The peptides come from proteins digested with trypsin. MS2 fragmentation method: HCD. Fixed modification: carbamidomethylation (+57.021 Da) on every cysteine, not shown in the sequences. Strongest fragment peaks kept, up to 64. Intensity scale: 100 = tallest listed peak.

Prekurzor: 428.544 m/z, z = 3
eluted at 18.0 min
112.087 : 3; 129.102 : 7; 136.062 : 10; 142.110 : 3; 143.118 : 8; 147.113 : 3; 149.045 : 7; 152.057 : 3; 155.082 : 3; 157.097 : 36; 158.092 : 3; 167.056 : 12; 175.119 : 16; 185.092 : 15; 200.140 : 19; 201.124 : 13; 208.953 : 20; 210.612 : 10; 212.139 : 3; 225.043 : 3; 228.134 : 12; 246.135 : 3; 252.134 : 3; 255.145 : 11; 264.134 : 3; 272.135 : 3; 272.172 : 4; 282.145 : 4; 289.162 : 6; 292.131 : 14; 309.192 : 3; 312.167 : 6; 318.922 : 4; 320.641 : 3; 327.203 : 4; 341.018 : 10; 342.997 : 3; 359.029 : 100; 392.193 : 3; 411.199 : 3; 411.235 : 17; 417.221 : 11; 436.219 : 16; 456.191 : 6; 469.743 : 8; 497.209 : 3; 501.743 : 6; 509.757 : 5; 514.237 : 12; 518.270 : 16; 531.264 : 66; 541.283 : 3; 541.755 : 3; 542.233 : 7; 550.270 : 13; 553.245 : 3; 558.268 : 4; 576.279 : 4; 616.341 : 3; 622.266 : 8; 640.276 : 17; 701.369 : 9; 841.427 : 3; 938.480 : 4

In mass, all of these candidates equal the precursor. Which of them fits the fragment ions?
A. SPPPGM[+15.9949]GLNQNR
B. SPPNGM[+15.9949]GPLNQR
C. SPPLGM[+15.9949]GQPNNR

A, sequence SPPPGM[+15.9949]GLNQNR. Looking at matched b and y ions, we get 11 for A, 6 for B and 6 for C.

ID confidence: 99%
Assigned peaks: 112.087 (R-NH3 immonium), 157.097 (a2), 158.092 (y1-NH3), 175.119 (y1), 185.092 (b2), 252.134 (int PPG), 264.134 (b3-H2O), 272.135 (y2-NH3), 282.145 (b3), 289.162 (y2), 417.221 (y3), 436.219 (b5), 456.191 (int PPGM[+15.9949]G), 469.743 (y9-CH4SO 2+), 501.743 (y9 2+), 514.237 (y4-NH3), 518.270 (y10-CH4SO 2+), 531.264 (y4), 541.755 (y10-NH3 2+), 550.270 (y10 2+), 553.245 (int PPPGM[+15.9949]G), 576.279 (b7-CH4SO), 622.266 (b7-H2O), 640.276 (b7), 701.369 (y6), 841.427 (y8-CH4SO), 938.480 (y9-CH4SO)